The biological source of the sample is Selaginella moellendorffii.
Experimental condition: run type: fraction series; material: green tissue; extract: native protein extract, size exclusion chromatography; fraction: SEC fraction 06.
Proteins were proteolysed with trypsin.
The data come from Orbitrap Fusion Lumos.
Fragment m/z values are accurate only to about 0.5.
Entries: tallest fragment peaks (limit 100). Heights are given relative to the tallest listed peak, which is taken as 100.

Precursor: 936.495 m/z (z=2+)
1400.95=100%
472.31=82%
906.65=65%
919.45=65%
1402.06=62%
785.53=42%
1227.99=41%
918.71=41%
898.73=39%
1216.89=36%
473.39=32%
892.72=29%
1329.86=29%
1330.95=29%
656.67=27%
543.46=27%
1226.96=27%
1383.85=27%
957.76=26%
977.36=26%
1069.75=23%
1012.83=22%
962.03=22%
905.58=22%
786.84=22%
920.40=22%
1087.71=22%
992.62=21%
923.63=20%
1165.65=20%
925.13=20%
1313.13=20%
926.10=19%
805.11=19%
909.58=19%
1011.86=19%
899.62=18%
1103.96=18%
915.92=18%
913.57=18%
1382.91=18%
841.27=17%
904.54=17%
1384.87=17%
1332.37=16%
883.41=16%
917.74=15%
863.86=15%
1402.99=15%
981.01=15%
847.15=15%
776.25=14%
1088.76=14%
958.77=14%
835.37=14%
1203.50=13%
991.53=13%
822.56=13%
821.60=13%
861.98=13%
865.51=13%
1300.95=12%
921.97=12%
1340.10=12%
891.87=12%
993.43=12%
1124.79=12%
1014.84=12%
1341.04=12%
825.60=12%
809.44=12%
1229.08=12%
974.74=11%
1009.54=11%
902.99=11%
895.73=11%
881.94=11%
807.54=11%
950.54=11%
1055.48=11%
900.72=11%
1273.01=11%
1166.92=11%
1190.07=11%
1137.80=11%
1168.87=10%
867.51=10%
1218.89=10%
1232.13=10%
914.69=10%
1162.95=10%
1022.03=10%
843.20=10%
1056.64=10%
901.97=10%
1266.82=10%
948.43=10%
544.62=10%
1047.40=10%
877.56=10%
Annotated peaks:
y4+ 472.31
y5+ +A 543.46
y6+ +L 656.67
y7+ +E 785.53
y8+ +L 898.73
y9+ +L 1011.86
y11+ +SQ 1226.96
y12+ +L 1340.10
b9+ 974.74
b10+ +L 1087.71
b11+ +E 1216.89
b12+ +L 1329.86
b13+ +A 1400.95
b10-H2O+ 1069.75
b13-H2O+ 1382.91
b13-NH3+ 1383.85
y4+ isotope 473.39
y5+ isotope 544.62
y8+ isotope 899.62
b10+ isotope 1088.76
b12+ isotope 1330.95
y12+ isotope 1341.04
b13-NH3+ isotope 1384.87
b13+ isotope 1402.06
Candidates, best first:
#1 GMENTLSQLLELAPLDK (almost certain)
Modifications: none | Theoretical neutral mass: 1870.9710 Da | Order taken from the database: G1-T5, S7-Q8, P14-K17